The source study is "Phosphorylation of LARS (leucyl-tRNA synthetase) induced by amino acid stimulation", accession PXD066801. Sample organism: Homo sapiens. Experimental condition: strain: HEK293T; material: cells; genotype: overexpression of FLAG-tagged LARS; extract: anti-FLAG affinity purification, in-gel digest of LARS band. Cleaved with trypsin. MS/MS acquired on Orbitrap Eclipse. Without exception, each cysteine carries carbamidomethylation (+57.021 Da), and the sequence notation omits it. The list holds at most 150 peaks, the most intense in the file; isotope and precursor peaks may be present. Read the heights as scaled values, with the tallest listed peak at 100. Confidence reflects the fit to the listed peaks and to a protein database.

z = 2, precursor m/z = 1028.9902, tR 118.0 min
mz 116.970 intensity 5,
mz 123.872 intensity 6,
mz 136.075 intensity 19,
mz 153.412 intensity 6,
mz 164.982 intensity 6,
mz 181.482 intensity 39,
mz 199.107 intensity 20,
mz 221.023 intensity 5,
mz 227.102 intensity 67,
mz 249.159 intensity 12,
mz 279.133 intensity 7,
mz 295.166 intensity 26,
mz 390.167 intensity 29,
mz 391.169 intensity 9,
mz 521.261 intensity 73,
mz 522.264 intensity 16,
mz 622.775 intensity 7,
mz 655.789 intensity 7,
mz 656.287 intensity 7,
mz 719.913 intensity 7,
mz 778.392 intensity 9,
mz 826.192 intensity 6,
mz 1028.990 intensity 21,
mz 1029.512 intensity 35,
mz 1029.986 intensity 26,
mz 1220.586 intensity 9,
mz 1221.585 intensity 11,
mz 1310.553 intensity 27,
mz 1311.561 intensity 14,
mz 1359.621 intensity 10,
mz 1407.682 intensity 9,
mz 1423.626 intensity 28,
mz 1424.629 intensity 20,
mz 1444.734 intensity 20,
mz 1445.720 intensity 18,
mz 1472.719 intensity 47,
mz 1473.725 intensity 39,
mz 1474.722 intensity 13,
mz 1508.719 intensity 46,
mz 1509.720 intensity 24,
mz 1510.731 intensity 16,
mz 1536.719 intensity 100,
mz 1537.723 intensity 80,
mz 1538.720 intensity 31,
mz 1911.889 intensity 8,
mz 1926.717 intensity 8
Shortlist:
- RVFIM(ox)DNCEELIPEYL (90%)
PTMs: oxidation on M5; Molecular formula: C91H141N21O29S2; Explained intensity: 74%; Bond coverage: 5 of 15; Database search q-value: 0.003; Protein's organism: Homo sapiens; Measured neutral mass: 2055.966 Da
Marked peaks: 136.075 -> Y immonium, 199.107 -> int(PE-28), 227.102 -> int(PE), 295.166 -> y2, 390.167 -> int(PEY), 391.169 -> int(PEY) 13C, 521.261 -> y4, 522.264 -> y4 13C, 778.392 -> b6, 1028.990 -> prec^2, 1310.553 -> b10, 1311.561 -> b10 13C, 1423.626 -> b11, 1424.629 -> b11 13C, 1472.719 -> b12-64, 1473.725 -> b12-64 13C, 1474.722 -> b12-64 13C2, 1508.719 -> a12, 1509.720 -> a12 13C, 1510.731 -> a12 13C2, 1536.719 -> b12, 1537.723 -> b12 13C, 1538.720 -> b12 13C2